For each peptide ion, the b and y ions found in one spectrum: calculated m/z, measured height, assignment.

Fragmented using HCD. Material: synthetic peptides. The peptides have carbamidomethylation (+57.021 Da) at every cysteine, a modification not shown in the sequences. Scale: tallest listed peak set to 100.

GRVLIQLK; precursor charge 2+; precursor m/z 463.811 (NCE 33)
1) 147.113 62 "y1"
2) 213.645 1 "b4++"
3) 214.130 7 "b2"
4) 260.197 28 "y2"
5) 270.187 8 "b5++"
6) 313.198 3 "b3"
7) 334.216 9 "b6++"
8) 388.255 4 "y3"
9) 390.758 1 "b7++"
10) 426.282 31 "b4"
11) 501.340 4 "y4"
12) 539.366 75 "b5"
13) 614.424 4 "y5"
14) 667.425 100 "b6"
15) 713.492 5 "y6"
16) 780.509 26 "b7"

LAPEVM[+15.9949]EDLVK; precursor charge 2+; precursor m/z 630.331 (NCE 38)
1) 147.113 100 "y1"
2) 185.128 34 "b2"
3) 246.181 39 "y2"
4) 359.265 36 "y3"
5) 411.224 4 "b4"
6) 425.223 4 "y7++"
7) 474.292 27 "y4"
8) 538.271 82 "y9++"
9) 603.335 24 "y5"
10) 750.370 31 "y6"
11) 849.439 46 "y7"
12) 978.481 35 "y8"
13) 1075.534 12 "y9"

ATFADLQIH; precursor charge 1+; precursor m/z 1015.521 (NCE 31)
1) 156.077 84 "y1"
2) 269.161 85 "y2"
3) 320.160 22 "b3"
4) 391.198 29 "b4"
5) 397.219 44 "y3"
6) 506.225 100 "b5"
7) 510.303 49 "y4"
8) 619.309 83 "b6"
9) 625.330 17 "y5"
10) 747.367 57 "b7"
11) 843.436 20 "y7"
12) 860.451 29 "b8"

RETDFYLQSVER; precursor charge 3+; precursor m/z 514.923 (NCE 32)
1) 175.119 20 "y1"
2) 286.151 2 "b2"
3) 304.162 11 "y2"
4) 309.664 2 "y5++"
5) 366.206 1 "y6++"
6) 387.199 1 "b3"
7) 403.230 14 "y3"
8) 490.262 81 "y4"
9) 502.226 60 "b4"
10) 618.321 91 "y5"
11) 649.294 100 "b5"
12) 731.405 35 "y6"
13) 812.357 97 "b6"
14) 894.468 3 "y7"
15) 925.441 15 "b7"
16) 1053.500 1 "b8"

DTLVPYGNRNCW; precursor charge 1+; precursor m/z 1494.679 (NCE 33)
1) 217.082 6 "b2"
2) 330.166 14 "b3"
3) 365.128 6 "y2"
4) 429.234 9 "b4"
5) 806.336 10 "y6"
6) 1016.516 15 "b9"
7) 1066.452 24 "y8"
8) 1130.559 8 "b10"
9) 1278.605 6 "y10"
10) 1379.652 100 "y11"

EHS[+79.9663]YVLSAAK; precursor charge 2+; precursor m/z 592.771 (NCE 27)
1) 147.113 66 "y1"
2) 218.150 61 "y2"
3) 267.109 99 "b2"
4) 289.187 33 "y3"
5) 376.219 98 "y4"
6) 489.303 84 "y5"
7) 528.250 84 "y9++"
8) 588.372 51 "y6"
9) 696.239 17 "b5"
10) 751.435 56 "y7"
11) 918.433 100 "y8"

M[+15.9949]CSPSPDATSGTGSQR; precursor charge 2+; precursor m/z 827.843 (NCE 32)
1) 175.119 7 "y1"
2) 303.178 2 "y2"
3) 308.073 83 "b2"
4) 390.210 2 "y3"
5) 395.105 51 "b3"
6) 447.231 9 "y4"
7) 538.752 16 "y11++"
8) 548.279 4 "y5"
9) 579.190 7 "b5"
10) 582.268 2 "y12++"
11) 605.300 12 "y6"
12) 630.794 15 "y13++"
13) 674.310 9 "y14++"
14) 692.332 15 "y7"
15) 793.380 17 "y8"
16) 864.417 22 "y9"
17) 979.444 6 "y10"
18) 1076.497 60 "y11"
19) 1163.529 15 "y12"
20) 1260.582 100 "y13"
21) 1347.614 25 "y14"
22) 1507.644 3 "y15"